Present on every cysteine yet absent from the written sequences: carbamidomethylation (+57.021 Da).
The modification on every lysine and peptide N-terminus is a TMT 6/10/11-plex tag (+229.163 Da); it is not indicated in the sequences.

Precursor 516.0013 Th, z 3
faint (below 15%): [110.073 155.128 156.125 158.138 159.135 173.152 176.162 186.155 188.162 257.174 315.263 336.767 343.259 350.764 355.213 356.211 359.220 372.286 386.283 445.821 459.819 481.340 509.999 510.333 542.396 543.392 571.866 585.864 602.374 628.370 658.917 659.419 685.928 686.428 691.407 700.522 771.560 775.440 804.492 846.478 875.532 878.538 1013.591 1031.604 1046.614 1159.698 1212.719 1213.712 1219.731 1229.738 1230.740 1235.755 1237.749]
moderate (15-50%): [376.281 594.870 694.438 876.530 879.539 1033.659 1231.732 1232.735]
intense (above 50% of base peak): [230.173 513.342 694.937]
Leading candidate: LKAFDHK 99%
Modified residues: only the fixed ones
Calculated mass: 1544.9647 Da
Error: +11.2 ppm
Intensity explained: 44%
Backbone bonds with an ion: 6 of 6
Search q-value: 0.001
Protein: Small ribosomal subunit protein uS10 (rpsJ, B8G1W5)
Residues: 10-16
Species: Desulfitobacterium hafniense
Neutral mass: 1544.982 Da
Residues the ladder does not order: none
Assigned peaks: imm(H) = 110.073 | tag ion = 230.173 | y2 2+ = 257.174 | a1 = 315.263 | b1 = 343.259 | b2 2+ = 350.764 | y1 = 376.281 | b3 2+ = 386.283 | b4 2+ = 459.819 | precursor-H2O 3+ = 509.999 | precursor-H2O 3+ 13C = 510.333 | y2 = 513.342 | b6 2+ = 585.864 | y6 2+ = 602.374 | y3 = 628.370 | int. KAFD = 691.407 | b2 = 700.522 | b3 = 771.560 | y4 = 775.440 | y5 = 846.478 | b5 = 1033.659

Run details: The origin of the sample is Desulfitobacterium hafniense DCB-2. Recorded for this sample: strain: DCB-2; material: cells; extract: OFF-Gel peptide fraction; fraction: 11. Enzyme used for proteolysis: trypsin. The mass spectrometer used was Orbitrap Fusion Lumos, with HCD as the fragmentation method.